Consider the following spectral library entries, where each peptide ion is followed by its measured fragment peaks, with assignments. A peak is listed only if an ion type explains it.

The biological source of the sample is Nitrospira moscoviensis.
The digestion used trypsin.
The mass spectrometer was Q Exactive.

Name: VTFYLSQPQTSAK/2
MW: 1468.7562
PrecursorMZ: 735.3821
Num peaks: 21
120.080 100 imm(F)
129.102 33 y1-H2O
130.086 9 y1-NH3
136.075 43 imm(Y)
147.112 19 y1
173.127 9 a2
183.113 23 b2-H2O
201.122 16 b2
218.149 17 y2
221.127 14 int. TF-CO
226.117 16 int. QP
249.121 11 int. TF
283.141 29 int. FY-CO
311.137 17 int. FY
330.179 44 b3-H2O
406.228 12 y4
412.185 11 int. TFY
631.335 79 y6
742.363 17 y7-NH3
846.418 30 y8
959.499 26 y9
Reliability: firm, 99%

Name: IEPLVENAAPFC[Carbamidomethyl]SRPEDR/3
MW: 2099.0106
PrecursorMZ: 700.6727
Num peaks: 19
175.118 100 y1
215.137 50 a2
243.132 29 b2
290.143 22 y2
310.210 24 int. PLV
516.238 29 y4
582.266 39 y9²⁺
609.270 13 y10-NH3²⁺
617.784 38 y10²⁺
653.304 22 y11²⁺
710.326 52 y12²⁺
774.842 58 y13²⁺
775.342 61 y13²⁺ isotope
824.368 69 y14²⁺
824.870 85 y14²⁺ isotope
880.930 16 y15²⁺
881.427 30 y15²⁺ isotope
929.443 45 y16²⁺
1146.498 19 y9-NH3
Reliability: firm, 99%